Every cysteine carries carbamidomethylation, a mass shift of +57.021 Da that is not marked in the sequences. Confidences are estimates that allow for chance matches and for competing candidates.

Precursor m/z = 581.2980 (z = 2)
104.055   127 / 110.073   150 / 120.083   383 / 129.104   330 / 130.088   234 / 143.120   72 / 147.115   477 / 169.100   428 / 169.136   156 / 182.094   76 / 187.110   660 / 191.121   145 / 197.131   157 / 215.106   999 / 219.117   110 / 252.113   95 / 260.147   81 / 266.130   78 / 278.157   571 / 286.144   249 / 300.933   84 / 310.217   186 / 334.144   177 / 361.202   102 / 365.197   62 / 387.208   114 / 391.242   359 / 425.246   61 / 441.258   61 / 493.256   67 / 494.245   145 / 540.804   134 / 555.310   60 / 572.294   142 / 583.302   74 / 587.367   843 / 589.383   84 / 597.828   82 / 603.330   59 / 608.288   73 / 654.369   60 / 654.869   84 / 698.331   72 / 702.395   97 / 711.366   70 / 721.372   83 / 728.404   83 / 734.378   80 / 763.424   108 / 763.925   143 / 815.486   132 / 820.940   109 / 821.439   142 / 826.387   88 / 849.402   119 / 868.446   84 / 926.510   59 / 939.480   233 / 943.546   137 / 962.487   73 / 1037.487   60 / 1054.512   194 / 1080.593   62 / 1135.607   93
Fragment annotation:
  104.055 imm M
  182.094 b2-H2O
  361.202 y2
  572.294 precursor-H2O^2
  603.330 y4
  734.378 y5
  849.402 y6
  962.487 y7
Putative peptide: QAIDMIEWR - fairly confident, 90%
Modified residues: none
Elemental formula: C51H80N14O15S
Theoretical neutral mass: 1160.5648 Da
Matched intensity: 7%
Cleavages seen: 5 of 8
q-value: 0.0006
From protein: 3-dehydroquinate dehydratase (aroD, A0A1D2KP01)
Location: 43-51
Taxon: Brochothrix thermosphacta
Observed mass: 1160.581 Da
Residues the ladder does not order: Q1-A2, I6-E7, W8-R9
Likely co-fragmented peptide: VDAFLNHQIDPVLMK (3+), giving y1 147.115, b2 215.106, y2 278.157, b3 286.144, y3 391.242, y5 587.367, y6 702.395, y9 1080.593

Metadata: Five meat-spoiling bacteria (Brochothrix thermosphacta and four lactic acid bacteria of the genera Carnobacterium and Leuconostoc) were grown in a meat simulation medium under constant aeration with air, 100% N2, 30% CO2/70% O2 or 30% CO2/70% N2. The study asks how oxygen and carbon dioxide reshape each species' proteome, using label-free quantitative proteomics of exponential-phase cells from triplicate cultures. The sample: material: bacterial cells; medium: meat simulation medium; time: exponential growth phase. Digestion protease: trypsin. Note that the data were acquired on Q Exactive HF-X with HCD fragmentation.